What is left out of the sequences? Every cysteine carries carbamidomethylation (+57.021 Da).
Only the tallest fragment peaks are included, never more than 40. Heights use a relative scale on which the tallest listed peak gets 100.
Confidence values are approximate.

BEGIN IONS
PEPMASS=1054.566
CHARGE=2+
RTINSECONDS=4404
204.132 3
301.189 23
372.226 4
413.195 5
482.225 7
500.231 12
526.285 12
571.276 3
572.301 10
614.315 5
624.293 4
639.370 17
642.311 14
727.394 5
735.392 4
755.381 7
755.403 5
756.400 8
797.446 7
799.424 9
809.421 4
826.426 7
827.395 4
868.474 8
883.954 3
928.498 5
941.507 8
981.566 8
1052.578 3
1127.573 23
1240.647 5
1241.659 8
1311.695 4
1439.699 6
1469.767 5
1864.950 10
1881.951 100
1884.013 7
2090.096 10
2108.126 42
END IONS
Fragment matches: y19 (1881.951); p (2108.126); y11 (1127.573); y3 (301.189); b6 (639.370); int(PSDIS) (500.231); b5 (526.285); y6 (572.301); y19-NH3 (1864.950); y8 (799.424); b10 (981.566); b9 (868.474); b8 (797.446); y15 (1469.767); y12 (1240.647); y4 (372.226); y15^2+ (735.392); y13 (1311.695); y18-H2O^2+ (883.954); y2 (204.132); b11 (1052.578)
Proposed sequence: LIPSDISAALAEQNIEAAPGK - 99%
Calculated mass: 2107.1161 Da; Intensity explained: 72%; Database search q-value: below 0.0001; Source protein: Multidrug transporter AcrB (BKM63_20015, A0A1J7BNS7); Order not shown by the fragments: P3-D5, S7-A8, E12-Q13, N14-I15, E16-A17, G20-K21

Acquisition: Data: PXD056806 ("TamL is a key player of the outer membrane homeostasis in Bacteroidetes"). The sample was obtained from Flavobacterium johnsoniae. The study asks what the TamA-like lipoprotein TamL does in the Bacteroidota Flavobacterium johnsoniae, using an IPTG-controlled TamL depletion strain. Cells were grown with IPTG (TamL expressed) or without it (TamL depleted), and outer membrane fractions and outer membrane vesicles were compared by label-free proteomics, with lipidomics and pull-downs as further analyses. Proteins were digested with trypsin. The mass spectrometer was timsTOF Pro.